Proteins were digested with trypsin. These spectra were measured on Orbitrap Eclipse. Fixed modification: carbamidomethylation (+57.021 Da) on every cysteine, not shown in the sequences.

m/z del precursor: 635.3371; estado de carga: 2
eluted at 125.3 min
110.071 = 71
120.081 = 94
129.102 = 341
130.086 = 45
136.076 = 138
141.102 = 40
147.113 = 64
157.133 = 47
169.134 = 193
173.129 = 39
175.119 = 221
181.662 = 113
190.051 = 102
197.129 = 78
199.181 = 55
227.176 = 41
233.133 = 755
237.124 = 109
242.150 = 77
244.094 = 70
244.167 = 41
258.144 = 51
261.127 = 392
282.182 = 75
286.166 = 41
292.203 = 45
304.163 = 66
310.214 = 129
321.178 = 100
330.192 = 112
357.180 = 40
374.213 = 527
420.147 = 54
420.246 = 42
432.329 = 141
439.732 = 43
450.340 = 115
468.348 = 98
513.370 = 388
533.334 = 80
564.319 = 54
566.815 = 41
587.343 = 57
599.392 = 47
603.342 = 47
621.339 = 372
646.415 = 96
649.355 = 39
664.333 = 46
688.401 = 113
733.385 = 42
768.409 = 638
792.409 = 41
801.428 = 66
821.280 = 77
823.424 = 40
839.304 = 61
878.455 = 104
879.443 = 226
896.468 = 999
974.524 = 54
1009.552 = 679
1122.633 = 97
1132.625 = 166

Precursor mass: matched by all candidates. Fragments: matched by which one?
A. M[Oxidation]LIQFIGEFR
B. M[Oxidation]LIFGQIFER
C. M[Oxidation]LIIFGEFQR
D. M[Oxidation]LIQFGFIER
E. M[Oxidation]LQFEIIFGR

D, which is M[Oxidation]LIQFGFIER. The b and y ions that match come to 8 for A, 8 for B, 6 for C, 10 for D and 4 for E.

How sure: firm
Peak assignments:
120.081: immonium F
175.119: y1
197.129: b2-CH4SO
199.181: LI-CO internal
227.176: LI internal
233.133: a2
242.150: IQ internal
261.127: b2
304.163: y2
310.214: b3-CH4SO
374.213: b3
439.732: y7-H2O(2+)
564.319: y4
603.342: precursor-CH4SO(2+)
621.339: y5
768.409: y6
878.455: y7-H2O
879.443: y7-NH3
896.468: y7
1009.552: y8
1122.633: y9